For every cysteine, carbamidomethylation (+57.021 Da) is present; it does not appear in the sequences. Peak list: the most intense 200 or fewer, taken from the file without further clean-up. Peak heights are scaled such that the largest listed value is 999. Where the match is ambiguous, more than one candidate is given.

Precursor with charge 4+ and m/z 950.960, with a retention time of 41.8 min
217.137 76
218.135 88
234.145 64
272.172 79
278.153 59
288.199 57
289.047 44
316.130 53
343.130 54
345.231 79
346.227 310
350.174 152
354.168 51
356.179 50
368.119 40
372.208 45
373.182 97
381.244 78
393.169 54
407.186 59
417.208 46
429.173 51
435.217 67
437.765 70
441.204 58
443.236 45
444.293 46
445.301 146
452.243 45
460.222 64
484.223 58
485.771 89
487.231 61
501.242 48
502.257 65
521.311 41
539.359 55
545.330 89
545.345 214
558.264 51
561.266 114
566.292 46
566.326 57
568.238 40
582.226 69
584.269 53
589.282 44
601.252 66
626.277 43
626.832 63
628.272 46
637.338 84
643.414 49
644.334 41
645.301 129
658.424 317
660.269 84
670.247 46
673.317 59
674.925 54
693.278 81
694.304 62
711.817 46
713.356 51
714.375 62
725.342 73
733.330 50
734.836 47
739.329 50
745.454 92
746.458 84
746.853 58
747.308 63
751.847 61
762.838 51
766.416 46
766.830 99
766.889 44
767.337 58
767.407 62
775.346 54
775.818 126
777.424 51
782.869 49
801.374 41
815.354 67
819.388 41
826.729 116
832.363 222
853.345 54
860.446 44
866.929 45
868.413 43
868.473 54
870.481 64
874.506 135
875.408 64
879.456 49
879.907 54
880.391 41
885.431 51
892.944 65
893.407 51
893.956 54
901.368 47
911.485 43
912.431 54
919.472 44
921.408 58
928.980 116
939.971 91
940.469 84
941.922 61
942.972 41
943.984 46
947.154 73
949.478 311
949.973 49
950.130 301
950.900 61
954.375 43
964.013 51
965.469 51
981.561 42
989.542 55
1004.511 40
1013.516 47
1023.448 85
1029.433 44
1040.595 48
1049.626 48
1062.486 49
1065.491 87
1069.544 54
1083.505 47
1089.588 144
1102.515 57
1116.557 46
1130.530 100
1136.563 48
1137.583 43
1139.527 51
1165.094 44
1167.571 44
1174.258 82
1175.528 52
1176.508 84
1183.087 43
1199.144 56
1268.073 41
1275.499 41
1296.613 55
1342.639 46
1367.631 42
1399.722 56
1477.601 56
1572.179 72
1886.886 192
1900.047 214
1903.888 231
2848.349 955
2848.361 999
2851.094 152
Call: YLTGSDHSWQSSGSGLLQPGAFSGQYTDQSLTVGLR (90%)
Elemental formula: C166H250N46O57; Calculated monoisotopic mass: 3799.8078 Da; Bond coverage: 14 of 35; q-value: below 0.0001; Protein: Outer membrane protein (CCNA_03609, A0A0H3CCM9); Observed mass: 3799.811 Da
Peak identities:
288.199 → y(2)
345.231 → y(3)
444.293 → y(4)
545.345 → y(5)
658.424 → y(6)
745.454 → y(7)
1089.588 → y(10)
626.832 → y(11)²⁺
1069.544 → y(20)²⁺
435.217 → b(4)
1175.528 → b(10)
747.308 → b(14)²⁺
775.818 → b(15)²⁺
832.363 → b(16)²⁺
1065.491 → b(21)²⁺
1572.179 → b(30)²⁺
485.771 → y(9)-H2O²⁺
939.971 → y(18)-H2O²⁺
417.208 → b(4)-H2O
1029.433 → b(9)-H2O
766.830 → b(15)-H2O²⁺
879.907 → b(17)-H2O²⁺
880.391 → b(17)-NH3²⁺
1886.886 → b(18)-H2O
1130.530 → b(22)-NH3²⁺
746.458 → y(7)+i
767.337 → b(15)-H2O²⁺+i
940.469 → y(18)-H2O²⁺+i

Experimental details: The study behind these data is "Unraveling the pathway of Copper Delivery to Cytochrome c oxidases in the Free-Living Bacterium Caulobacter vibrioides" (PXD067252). Sample from Caulobacter vibrioides NA1000. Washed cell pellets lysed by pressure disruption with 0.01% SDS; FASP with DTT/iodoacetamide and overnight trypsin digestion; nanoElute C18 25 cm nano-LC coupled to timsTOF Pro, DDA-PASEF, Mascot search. Sample details: strain: NA1000; material: whole cells. Cleavage enzyme: trypsin. Acquisition instrument: timsTOF Pro.